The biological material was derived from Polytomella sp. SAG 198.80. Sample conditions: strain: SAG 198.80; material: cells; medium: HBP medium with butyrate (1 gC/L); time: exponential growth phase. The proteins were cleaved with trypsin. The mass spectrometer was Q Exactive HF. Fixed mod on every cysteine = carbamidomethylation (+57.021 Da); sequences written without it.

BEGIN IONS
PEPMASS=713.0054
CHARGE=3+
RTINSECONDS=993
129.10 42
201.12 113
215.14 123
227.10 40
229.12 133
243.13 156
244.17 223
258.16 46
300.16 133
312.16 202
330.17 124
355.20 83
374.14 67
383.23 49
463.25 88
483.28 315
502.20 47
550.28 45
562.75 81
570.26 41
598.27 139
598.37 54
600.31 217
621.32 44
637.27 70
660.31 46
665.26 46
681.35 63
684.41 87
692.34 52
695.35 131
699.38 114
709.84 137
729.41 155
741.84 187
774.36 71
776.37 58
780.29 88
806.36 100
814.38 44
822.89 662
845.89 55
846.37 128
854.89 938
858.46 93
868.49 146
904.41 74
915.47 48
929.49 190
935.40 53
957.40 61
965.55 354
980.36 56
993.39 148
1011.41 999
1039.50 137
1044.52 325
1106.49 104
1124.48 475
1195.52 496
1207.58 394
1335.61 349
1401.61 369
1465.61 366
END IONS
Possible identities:
* LESVPEM(ox)QYDAEKEVEPK (prob. 99%)
Modified residues: oxidation on M7
Formula: C92H145N21O35S
Calculated mass: 2135.9933 Da
Error: +0.5 ppm
Matched intensity: 41%
Backbone bonds with an ion: 11 of 17
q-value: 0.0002
Protein match: Long-chain-fatty-acid--CoA ligase (PPAR00522_LOCUS1212, A0A7S0UJY6)
Position in protein: 452-469
Precursor neutral mass: 2135.994 Da
Interpreted peaks:
| m/z | ion |
|---|---|
| 854.89 | y14++ |
| 822.89 | y14-CH4SO++ |
| 1207.58 | y10 |
| 1044.52 | y9 |
| 244.17 | y2 |
| 312.16 | b3-H2O |
| 929.49 | y8 |
| 741.84 | y12++ |
| 243.13 | b2 |
| 729.41 | y6 |
| 709.84 | y12-CH4SO++ |
| 846.37 | y14-NH3++ |
| 330.17 | b3 |
| 215.14 | a2 |
| 806.36 | y13++ |
| 858.46 | y7 |
| 780.29 | internal PEM(ox)QYD |
| 355.20 | y3-H2O |
| 774.36 | y13-CH4SO++ |
| 374.14 | internal PEM(ox) |
| 845.89 | y14-H2O++ |
| 502.20 | internal PEM(ox)Q |
| 129.10 | y1-H2O |